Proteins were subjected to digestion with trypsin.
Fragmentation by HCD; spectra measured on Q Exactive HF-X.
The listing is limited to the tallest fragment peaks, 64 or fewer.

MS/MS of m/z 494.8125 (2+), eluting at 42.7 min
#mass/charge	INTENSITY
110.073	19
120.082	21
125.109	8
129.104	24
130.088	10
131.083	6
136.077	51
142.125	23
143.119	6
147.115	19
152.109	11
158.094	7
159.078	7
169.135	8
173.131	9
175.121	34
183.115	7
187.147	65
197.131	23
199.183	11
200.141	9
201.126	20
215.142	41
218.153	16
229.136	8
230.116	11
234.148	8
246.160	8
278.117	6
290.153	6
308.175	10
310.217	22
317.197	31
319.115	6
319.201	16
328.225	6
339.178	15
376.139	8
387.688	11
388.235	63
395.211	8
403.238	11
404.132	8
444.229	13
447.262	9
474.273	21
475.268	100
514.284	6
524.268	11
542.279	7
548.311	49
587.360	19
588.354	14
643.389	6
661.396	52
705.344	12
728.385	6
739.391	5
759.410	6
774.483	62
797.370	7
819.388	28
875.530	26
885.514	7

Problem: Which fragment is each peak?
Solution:
y1 147.12
y2 218.15
y3 319.20
y4 447.26
y5 548.31
y6 661.40
y7 774.48
y8 875.53
b2 215.14
b3 328.23
y1-18 129.10
y1-17 130.09
y2-18 200.14
y2-17 201.13
y6-18 643.39
b2-18 197.13
b3-18 310.22
a2 187.15

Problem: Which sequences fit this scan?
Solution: LTLLTQTAK (confidence 99%)

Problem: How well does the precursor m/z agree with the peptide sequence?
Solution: By calculation the m/z is 494.8055, which means an error of +14.1 ppm.

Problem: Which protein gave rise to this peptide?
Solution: Chromosome partition protein Smc (smc, A0AB35FXT8, Leuconostoc gelidum), residues 685 to 693.

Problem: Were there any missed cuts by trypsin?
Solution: No site was missed.

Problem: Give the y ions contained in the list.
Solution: y1, y2, y3, y4, y5, y6, y7 and y8.